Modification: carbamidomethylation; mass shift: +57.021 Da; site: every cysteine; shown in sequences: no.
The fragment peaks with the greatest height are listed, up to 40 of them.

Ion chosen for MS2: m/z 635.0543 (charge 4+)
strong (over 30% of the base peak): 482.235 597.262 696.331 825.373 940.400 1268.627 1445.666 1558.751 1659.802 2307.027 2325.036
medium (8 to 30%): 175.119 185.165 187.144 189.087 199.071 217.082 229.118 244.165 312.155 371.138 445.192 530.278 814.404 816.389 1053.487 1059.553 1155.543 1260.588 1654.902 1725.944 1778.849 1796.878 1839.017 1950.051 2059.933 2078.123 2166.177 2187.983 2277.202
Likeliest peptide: VLHEMMHTLGFLHEQCRQDR
Chance of being right: 90%
Not ruled out: nothing close
Molecular formula: C107H169N35O31S3; Mass error: -0.2 ppm; Explained intensity: 30%; Cleavages seen: 7 of 19; Source protein: Metalloendopeptidase (NEMVEDRAFT_v1g81511, A7RH19); Measured neutral mass: 2536.188 Da; Order not shown by the fragments: V1-L2, E4-M6, G10-D19
Fragment assignments:
- y1+, 175.119
- y11+, 1445.666
- y12+, 1558.751
- y13+, 1659.802
- y14+, 1796.878
- y17+, 2187.983
- y18+, 2325.036
- y14-H2O+, 1778.849
- y18-H2O+, 2307.027
- a2+, 185.165

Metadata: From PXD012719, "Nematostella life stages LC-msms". Sample species: Nematostella vectensis. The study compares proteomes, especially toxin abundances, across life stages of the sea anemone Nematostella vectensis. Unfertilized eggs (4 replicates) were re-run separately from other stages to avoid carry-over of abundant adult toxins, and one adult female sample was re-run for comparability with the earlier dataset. Peptides were generated by digestion with trypsin. The mass spectrometer was Q Exactive. Multiply charged fragments may be listed at their singly charged m/z, since the data were charge-deconvoluted.